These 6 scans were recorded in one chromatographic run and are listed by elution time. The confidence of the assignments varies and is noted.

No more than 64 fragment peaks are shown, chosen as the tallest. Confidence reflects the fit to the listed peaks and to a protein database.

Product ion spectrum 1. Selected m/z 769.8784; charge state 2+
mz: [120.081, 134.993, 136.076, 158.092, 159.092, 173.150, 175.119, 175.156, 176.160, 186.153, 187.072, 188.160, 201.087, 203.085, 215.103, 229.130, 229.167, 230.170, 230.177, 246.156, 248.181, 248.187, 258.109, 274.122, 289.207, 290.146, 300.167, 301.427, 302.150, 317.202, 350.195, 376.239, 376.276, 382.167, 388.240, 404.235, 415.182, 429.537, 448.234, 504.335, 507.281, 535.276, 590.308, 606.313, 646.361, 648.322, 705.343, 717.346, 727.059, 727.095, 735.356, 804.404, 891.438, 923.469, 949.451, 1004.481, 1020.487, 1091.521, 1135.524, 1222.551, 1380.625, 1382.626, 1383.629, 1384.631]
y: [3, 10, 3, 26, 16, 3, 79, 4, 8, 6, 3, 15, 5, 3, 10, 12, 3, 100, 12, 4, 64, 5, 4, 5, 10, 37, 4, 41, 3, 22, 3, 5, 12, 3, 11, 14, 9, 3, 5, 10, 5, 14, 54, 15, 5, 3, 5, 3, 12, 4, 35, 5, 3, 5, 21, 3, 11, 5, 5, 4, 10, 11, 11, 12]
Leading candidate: [+229.1629]-SAMEGPFIADDR isolated at M+1 (30%); alternatively [+229.1629]-SMSSLQDDRDR (25%); alternatively another sequence or form (45%)
Another sequence also explains some of the peaks.
Measured neutral mass: 1537.742 Da (M+1 peak)
Peak identities for the first candidate: 230.17 (cleaved tag) | 175.12 (y1) | 290.15 (y2) | 158.09 (y1-NH3) | 317.20 (b1) | 388.24 (b2) | 289.21 (a1) | 415.18 (internal-IADD) | 705.34 (b5) | 302.15 (internal-GPF) | 648.32 (b4) | 120.08 (imm. F)

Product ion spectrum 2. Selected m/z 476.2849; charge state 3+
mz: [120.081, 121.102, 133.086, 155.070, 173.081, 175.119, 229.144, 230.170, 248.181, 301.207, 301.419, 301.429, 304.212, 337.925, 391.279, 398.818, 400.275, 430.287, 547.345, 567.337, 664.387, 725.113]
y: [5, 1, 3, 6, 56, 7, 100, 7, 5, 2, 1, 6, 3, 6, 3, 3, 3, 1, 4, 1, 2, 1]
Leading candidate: unidentified
Measured neutral mass: 1425.833 Da

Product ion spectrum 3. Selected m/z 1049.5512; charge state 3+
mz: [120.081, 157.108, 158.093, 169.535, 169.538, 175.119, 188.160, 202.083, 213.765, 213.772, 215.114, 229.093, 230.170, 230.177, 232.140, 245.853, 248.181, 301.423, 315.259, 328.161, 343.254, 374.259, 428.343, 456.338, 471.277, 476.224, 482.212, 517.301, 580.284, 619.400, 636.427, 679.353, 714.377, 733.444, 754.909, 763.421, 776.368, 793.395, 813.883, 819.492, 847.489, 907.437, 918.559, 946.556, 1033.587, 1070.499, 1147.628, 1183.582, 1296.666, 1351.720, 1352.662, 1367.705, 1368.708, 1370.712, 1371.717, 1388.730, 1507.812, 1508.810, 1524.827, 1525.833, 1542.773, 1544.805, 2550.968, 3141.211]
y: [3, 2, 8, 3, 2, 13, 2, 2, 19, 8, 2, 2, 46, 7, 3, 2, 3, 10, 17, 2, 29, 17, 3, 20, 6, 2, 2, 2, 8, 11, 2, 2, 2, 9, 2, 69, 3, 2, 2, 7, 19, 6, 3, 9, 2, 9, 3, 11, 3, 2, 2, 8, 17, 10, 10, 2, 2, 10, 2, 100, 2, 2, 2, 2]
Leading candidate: none found
Measured neutral mass: 3145.632 Da

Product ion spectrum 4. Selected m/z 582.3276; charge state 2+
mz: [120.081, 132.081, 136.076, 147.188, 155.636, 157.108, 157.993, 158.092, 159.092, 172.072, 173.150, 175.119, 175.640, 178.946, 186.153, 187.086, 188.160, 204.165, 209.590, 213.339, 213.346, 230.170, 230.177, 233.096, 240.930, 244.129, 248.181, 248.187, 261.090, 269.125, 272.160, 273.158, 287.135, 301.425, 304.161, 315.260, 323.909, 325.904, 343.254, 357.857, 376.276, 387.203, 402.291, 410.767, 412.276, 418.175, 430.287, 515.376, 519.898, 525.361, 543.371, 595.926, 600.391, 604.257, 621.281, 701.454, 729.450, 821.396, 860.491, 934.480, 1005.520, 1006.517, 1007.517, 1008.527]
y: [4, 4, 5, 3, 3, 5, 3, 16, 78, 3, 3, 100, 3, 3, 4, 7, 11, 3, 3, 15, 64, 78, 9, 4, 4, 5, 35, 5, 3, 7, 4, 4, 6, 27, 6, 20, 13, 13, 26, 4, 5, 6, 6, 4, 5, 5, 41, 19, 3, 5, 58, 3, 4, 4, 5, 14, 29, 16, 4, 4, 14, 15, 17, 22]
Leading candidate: [+229.1629]-LSLWMER (80%); alternatively another sequence or form (20%)
Measured neutral mass: 1162.641 Da
Peak identities: 175.12 (y1) | 159.09 (imm. W) | 230.17 (cleaved tag) | 543.37 (b3) | 430.29 (b2) | 729.45 (b4) | 343.25 (b1) | 315.26 (a1) | 515.38 (a3) | 158.09 (y1-NH3) | 821.40 (y6) | 701.45 (a4) | 387.20 (internal-SLW) | 402.29 (a2) | 287.14 (y2-NH3) | 304.16 (y2) | 412.28 (b2-H2O) | 418.18 (y3-NH3) | 621.28 (y4) | 525.36 (b3-H2O) | 157.11 (y1-H2O) | 860.49 (b5) | 604.26 (y4-NH3) | 233.10 (internal-ME-CO) | 261.09 (internal-ME)

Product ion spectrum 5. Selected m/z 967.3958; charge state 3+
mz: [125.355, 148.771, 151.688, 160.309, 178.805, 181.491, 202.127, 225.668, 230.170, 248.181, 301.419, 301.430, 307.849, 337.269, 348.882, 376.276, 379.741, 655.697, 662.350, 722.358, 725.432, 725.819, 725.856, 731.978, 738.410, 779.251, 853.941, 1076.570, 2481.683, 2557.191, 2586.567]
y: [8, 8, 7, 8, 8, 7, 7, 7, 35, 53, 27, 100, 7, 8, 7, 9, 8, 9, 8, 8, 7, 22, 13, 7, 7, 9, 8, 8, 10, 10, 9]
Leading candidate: unknown
Measured neutral mass: 2899.166 Da

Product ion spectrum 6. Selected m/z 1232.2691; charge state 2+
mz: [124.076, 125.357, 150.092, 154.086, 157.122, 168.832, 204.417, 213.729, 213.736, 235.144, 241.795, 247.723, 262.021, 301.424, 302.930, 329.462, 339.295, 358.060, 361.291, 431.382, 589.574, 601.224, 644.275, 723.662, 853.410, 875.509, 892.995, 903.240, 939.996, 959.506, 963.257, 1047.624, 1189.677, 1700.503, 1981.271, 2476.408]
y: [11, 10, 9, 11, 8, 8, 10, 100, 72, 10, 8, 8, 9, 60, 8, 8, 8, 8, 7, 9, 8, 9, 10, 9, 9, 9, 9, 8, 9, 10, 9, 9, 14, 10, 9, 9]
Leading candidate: unassigned
Measured neutral mass: 2462.524 Da

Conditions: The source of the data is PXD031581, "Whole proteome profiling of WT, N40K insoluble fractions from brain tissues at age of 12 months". The specimen is from Mus musculus. Sample conditions: run type: fraction series; material: hippocampus; time: 12 months of age; extract: RIPA-insoluble fraction (8 M urea, 2% SDS); tmt mix: wild type and N40K transgenic; fraction: 32. Proteolytic enzyme: trypsin. Fragment spectra were generated by HCD and measured on Q Exactive HF.